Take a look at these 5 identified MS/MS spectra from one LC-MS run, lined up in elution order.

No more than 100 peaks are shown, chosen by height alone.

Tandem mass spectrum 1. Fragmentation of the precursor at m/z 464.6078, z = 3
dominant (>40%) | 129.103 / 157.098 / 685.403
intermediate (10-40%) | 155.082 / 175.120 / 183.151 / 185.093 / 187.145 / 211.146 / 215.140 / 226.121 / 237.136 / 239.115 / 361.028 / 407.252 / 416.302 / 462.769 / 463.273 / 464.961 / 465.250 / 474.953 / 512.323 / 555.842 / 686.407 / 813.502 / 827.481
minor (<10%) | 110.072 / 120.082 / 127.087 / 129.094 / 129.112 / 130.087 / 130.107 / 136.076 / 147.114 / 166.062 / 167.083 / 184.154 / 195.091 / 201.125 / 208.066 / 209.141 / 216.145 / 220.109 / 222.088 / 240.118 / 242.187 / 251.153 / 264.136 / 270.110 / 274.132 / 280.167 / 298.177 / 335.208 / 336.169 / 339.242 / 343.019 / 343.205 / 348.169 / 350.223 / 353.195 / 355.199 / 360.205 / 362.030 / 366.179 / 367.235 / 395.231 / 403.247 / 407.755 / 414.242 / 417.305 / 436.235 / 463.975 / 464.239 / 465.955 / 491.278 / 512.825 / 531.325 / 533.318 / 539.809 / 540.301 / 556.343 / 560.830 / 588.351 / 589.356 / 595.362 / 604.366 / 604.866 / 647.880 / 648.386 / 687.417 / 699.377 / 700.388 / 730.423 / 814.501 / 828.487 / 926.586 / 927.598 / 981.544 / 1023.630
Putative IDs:
1. PSPSPIKPGDIKR [99%]
Precursor neutral mass: 1390.802 Da
Ions assigned:
175.120 y1
416.302 y3
531.325 y4
588.351 y5
685.403 y6
343.205 y6^2+
813.502 y7
407.252 y7^2+
926.586 y8
1023.630 y9
512.323 y9^2+
555.842 y10^2+
604.366 y11^2+
403.247 y11^3+
647.880 y12^2+
185.093 b2
595.362 y11-H2O^2+
167.083 b2-H2O
264.136 b3-H2O
157.098 a2
270.110 internal-PGD
280.167 internal-SPI-H2O
298.177 internal-SPI
339.242 internal-PIK
395.231 internal-PSPI
407.755 y7^2+ isotope
417.305 y3 isotope
512.825 y9^2+ isotope
556.343 y10^2+ isotope
589.356 y5 isotope
648.386 y12^2+ isotope
686.407 y6 isotope
687.417 y6 2nd isotope
814.501 y7 isotope

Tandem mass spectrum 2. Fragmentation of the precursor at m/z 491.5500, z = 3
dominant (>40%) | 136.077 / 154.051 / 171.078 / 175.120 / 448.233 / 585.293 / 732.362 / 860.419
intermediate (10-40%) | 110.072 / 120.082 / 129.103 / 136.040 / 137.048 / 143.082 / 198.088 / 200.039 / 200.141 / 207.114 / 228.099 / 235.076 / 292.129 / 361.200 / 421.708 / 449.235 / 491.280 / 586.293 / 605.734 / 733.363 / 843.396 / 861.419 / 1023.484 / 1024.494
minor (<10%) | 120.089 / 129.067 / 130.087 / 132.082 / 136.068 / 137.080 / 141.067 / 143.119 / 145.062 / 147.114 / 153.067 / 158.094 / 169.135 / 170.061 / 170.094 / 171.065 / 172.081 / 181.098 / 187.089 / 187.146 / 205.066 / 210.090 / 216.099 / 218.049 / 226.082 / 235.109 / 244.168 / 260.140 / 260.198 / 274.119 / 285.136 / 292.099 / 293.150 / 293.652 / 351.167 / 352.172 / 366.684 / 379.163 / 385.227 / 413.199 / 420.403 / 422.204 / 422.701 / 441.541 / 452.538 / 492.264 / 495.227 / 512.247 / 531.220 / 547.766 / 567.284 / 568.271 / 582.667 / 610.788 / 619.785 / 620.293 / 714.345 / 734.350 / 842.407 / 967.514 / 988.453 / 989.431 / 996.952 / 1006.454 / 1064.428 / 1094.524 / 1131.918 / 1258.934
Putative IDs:
1. SM(ox)GSAYQFHSWR [90%]
Precursor neutral mass: 1471.628 Da
Ions assigned:
175.120 y1
361.200 y2
448.233 y3
585.293 y4
293.150 y4^2+
732.362 y5
366.684 y5^2+
860.419 y6
1023.484 y7
512.247 y7^2+
1094.524 y8
547.766 y8^2+
619.785 y10^2+
235.076 b2
292.099 b3
158.094 y1-NH3
567.284 y4-H2O
568.271 y4-NH3
714.345 y5-H2O
842.407 y6-H2O
843.396 y6-NH3
421.708 y6-H2O^2+
422.204 y6-NH3^2+
1006.454 y7-NH3
610.788 y10-H2O^2+
171.078 b2-CH4SO
228.099 b3-CH4SO
145.062 internal-GS
198.088 internal-GSA-H2O
205.066 internal-M(ox)G
207.114 internal-AY-CO
216.099 internal-GSA
235.109 internal-AY
274.119 internal-SW
285.136 internal-FH
292.129 internal-YQ
379.163 internal-GSAY
413.199 internal-QFH
110.072 immonium H
120.082 immonium F
136.077 immonium Y
137.080 immonium Y isotope
172.081 b2-CH4SO isotope
293.652 y4^2+ isotope
449.235 y3 isotope
586.293 y4 isotope
733.363 y5 isotope
861.419 y6 isotope
1024.494 y7 isotope

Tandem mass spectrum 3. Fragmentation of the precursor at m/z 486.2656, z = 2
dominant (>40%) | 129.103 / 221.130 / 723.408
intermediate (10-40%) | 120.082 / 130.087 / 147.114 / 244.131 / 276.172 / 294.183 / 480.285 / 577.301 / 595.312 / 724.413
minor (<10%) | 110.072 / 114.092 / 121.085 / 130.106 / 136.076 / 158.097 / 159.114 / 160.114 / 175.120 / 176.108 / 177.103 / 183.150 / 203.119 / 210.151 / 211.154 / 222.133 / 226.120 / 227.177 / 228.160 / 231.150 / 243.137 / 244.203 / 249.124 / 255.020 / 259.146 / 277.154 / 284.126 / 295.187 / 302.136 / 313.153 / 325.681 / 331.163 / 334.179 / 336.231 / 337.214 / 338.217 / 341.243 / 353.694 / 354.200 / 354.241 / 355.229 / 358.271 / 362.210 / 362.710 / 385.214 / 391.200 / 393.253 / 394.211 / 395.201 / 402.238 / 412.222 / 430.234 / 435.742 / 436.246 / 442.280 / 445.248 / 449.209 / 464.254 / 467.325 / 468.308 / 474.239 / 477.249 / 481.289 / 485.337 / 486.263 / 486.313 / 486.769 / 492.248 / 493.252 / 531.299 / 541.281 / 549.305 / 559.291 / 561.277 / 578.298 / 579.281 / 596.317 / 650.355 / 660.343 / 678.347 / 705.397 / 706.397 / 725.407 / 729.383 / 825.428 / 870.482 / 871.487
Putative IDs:
1. TFKDSVFK [99%]
Precursor neutral mass: 970.517 Da
Ions assigned:
147.114 y1
294.183 y2
393.253 y3
480.285 y4
595.312 y5
723.408 y6
362.210 y6^2+
870.482 y7
435.742 y7^2+
249.124 b2
492.248 b4
579.281 b5
678.347 b6
129.103 y1-H2O
130.087 y1-NH3
276.172 y2-H2O
277.154 y2-NH3
577.301 y5-H2O
705.397 y6-H2O
353.694 y6-NH3^2+
474.239 b4-H2O
660.343 b6-H2O
331.163 b6-NH3^2+
221.130 a2
464.254 a4
650.355 a6
486.263 p^2+
244.131 internal-KD
284.126 internal-DSV-H2O
302.136 internal-DSV
334.179 internal-SVF
391.200 internal-FKD
430.234 internal-KDSV
449.209 internal-DSVF
120.082 immonium F
121.085 immonium F isotope
130.106 y1-H2O isotope
222.133 a2 isotope
295.187 y2 isotope
362.710 y6^2+ isotope
436.246 y7^2+ isotope
481.289 y4 isotope
486.769 p^2+ isotope
493.252 b4 isotope
596.317 y5 isotope
706.397 y6-H2O isotope
724.413 y6 isotope
871.487 y7 isotope

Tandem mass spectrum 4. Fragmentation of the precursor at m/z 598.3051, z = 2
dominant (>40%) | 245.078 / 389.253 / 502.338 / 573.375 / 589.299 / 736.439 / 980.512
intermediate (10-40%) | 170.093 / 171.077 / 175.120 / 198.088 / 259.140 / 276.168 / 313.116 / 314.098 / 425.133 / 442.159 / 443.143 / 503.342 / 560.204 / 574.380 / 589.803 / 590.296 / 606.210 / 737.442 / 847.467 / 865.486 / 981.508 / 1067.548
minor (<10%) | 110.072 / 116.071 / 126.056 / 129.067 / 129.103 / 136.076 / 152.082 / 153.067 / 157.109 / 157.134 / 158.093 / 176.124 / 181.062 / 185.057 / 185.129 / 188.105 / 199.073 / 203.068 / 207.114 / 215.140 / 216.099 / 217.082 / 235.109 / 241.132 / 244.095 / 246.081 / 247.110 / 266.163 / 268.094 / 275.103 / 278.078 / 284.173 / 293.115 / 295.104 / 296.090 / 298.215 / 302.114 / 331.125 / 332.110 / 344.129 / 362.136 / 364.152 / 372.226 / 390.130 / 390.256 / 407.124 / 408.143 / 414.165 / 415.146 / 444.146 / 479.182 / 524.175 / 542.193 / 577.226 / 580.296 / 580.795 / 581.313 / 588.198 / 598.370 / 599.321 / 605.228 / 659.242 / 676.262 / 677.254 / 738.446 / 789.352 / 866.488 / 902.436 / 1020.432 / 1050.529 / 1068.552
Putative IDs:
1. QSDEYALLTR [99%]
Precursor neutral mass: 1194.596 Da
Ions assigned:
175.120 y1
276.168 y2
389.253 y3
502.338 y4
573.375 y5
736.439 y6
865.486 y7
980.512 y8
1067.548 y9
216.099 b2
331.125 b3
157.109 y1-H2O
158.093 y1-NH3
259.140 y2-NH3
372.226 y3-NH3
847.467 y7-H2O
198.088 b2-H2O
199.073 b2-NH3
313.116 b3-H2O
314.098 b3-NH3
442.159 b4-H2O
443.143 b4-NH3
605.228 b5-H2O
606.210 b5-NH3
676.262 b6-H2O
789.352 b7-H2O
902.436 b8-H2O
188.105 a2
589.299 p-H2O^2+
157.134 internal-AL-CO
185.057 internal-SD-H2O
185.129 internal-AL
203.068 internal-SD
207.114 internal-YA-CO
215.140 internal-LT
217.082 internal-DE-CO
235.109 internal-YA
245.078 internal-DE
275.103 internal-EY-H2O
293.115 internal-EY
298.215 internal-ALL
332.110 internal-SDE
364.152 internal-EYA
390.130 internal-DEY-H2O
408.143 internal-DEY
479.182 internal-DEYA
136.076 immonium Y
176.124 y1 isotope
246.081 internal-DE isotope
390.256 y3 isotope
444.146 b4-NH3 isotope
503.342 y4 isotope
574.380 y5 isotope
589.803 p-H2O^2+ isotope
737.442 y6 isotope
738.446 y6 2nd isotope
866.488 y7 isotope
981.508 y8 isotope
1068.552 y9 isotope

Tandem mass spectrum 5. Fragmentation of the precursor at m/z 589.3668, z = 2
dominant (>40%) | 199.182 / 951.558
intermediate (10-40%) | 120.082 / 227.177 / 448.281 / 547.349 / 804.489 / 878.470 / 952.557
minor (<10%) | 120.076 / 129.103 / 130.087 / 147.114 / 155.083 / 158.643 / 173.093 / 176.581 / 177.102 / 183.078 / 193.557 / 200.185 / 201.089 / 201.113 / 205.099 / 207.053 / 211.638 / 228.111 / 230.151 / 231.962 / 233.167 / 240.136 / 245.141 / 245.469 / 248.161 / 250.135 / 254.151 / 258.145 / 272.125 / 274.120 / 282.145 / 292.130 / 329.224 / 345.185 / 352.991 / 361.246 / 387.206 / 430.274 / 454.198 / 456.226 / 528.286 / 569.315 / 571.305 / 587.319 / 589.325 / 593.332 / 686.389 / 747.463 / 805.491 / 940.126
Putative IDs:
1. LIFGSLVSITK [99%]
Precursor neutral mass: 1176.719 Da
Ions assigned:
147.114 y1
248.161 y2
361.246 y3
448.281 y4
547.349 y5
747.463 y7
804.489 y8
951.558 y9
227.177 b2
129.103 y1-H2O
130.087 y1-NH3
230.151 y2-H2O
430.274 y4-H2O
199.182 a2
177.102 internal-FG-CO
205.099 internal-FG
240.136 internal-GSL-H2O
258.145 internal-GSL
274.120 internal-FGS-H2O
292.130 internal-FGS
120.082 immonium F
200.185 a2 isotope
805.491 y8 isotope
952.557 y9 isotope

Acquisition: Biological source: Homo sapiens. Fragmentation was carried out by HCD.